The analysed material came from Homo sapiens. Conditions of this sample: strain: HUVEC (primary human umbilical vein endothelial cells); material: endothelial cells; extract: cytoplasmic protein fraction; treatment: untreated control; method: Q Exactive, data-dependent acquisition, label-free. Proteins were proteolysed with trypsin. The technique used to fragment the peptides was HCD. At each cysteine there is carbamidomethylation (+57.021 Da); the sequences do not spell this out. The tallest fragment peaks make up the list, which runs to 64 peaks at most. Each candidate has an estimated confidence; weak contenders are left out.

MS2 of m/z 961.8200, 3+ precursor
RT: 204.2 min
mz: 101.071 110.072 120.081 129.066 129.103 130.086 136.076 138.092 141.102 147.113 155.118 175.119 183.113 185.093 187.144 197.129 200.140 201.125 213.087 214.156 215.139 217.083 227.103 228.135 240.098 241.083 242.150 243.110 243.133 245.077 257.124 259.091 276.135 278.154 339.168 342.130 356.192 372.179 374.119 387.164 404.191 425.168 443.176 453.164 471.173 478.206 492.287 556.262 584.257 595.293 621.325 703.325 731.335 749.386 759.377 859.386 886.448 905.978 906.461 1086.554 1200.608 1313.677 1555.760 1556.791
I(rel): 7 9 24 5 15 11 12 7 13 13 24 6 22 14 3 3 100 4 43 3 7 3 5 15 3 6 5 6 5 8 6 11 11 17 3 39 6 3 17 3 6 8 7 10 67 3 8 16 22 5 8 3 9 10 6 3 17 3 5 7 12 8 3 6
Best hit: NLPDEEIFQQLNQLNSLHQETIMK via the M+1 peak
Conf.: 85%
Close rivals: none found
Modifications: none
Elemental formula: C125H200N34O42S
Theoretical neutral mass: 2881.4280 Da
Intensity explained: 58%
Source protein: COMM domain-containing protein 8 (COMMD8, Q9NX08)
Measured neutral mass: 2882.438 Da (M+1 peak)
Residues the ladder does not order: N1-L2, P3-Q13, S16-L17, T21-I22
Peak annotations: y(1) = 147.113, y(2) = 278.154, y(4) = 492.287, y(5) = 621.325, y(6) = 749.386, y(7) = 886.448, y(9) = 1086.554, y(10) = 1200.608, y(11) = 1313.677, b(2) = 228.135, y(1)-H2O = 129.103, y(1)-NH3 = 130.086, a(2) = 200.140, int(PDE) = 342.130, int(QLN) = 356.192, int(EEI) = 372.179, int(DEE) = 374.119, int(FQQ) = 404.191, int(PDEE) = 471.173, int(PDEEI) = 584.257, immonium Q = 101.071, immonium H = 110.072, immonium F = 120.081